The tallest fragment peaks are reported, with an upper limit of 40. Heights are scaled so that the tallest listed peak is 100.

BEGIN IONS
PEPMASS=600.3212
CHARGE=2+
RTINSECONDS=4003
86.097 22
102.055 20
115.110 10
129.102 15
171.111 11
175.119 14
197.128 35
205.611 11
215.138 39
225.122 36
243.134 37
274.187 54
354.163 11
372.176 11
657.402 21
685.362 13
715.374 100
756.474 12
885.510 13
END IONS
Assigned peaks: 86.097 is imm. L/I, 102.055 is a1, 175.119 is y1, 215.138 is a2, 225.122 is b2-18, 243.134 is b2, 274.187 is y2, 354.163 is b3-18, 372.176 is b3, 715.374 is y7
Peptide: ELELPTGADVR
Posterior probability: 90%
Formula: C51H86N14O19
Calculated mass: 1198.6194 Da
Precursor error: +7.1 ppm
Bond coverage: 5 of 10
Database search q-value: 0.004
Neutral mass: 1198.628 Da

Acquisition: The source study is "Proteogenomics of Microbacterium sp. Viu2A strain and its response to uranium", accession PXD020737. The origin of the sample is Microbacterium sp. Shotgun proteomics of the bacterium Microbacterium sp. Viu2A exposed to 10 µM uranyl nitrate versus an unexposed control. Cells were sampled 30 min, 4 h and 24 h after exposure, and proteins were identified against a database derived from the strain's complete genome. Conditions of this sample: strain: Viu2A. Proteins were cut into peptides with trypsin. Instrument: Q Exactive HF.